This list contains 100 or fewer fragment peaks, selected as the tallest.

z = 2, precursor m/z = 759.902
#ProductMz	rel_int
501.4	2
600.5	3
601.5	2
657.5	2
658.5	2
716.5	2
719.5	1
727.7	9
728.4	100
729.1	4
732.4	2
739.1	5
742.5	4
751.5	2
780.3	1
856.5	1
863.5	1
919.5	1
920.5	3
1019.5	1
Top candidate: (+229.16)-ASIVGPPM(+15.99)SC(+57.02)VR
Confidence: 0.90
Modified residues: a TMT 6/10/11-plex tag on the N-terminus, oxidation on M8 and carbamidomethylation on C10; Calculated monoisotopic mass: 1517.7897 Da; Matched intensity: 5%; Bonds covered: 3 of 11; Protein's organism: Homo sapiens; Measured neutral mass: 1517.789 Da; Order not shown by the fragments: A1-I3, P6-R12
Ions assigned: {"b3": 501.4, "b4": 600.5, "b5": 657.5}

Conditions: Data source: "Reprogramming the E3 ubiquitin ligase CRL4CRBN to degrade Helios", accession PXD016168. The sample comes from Homo sapiens. Sample details: run type: fraction series; strain: Jurkat; material: cells; health: T-cell acute lymphoblastic leukemia cell line; time: 4 hours; tmt channels: vehicle (DMSO) x3, ALV1 1 µM, ALV2 1 µM; fraction: 22. Digestion: trypsin. Precursors were fragmented using CID; instrument: Orbitrap Fusion Lumos. MS2 resolution: low (0.5 m/z tolerance).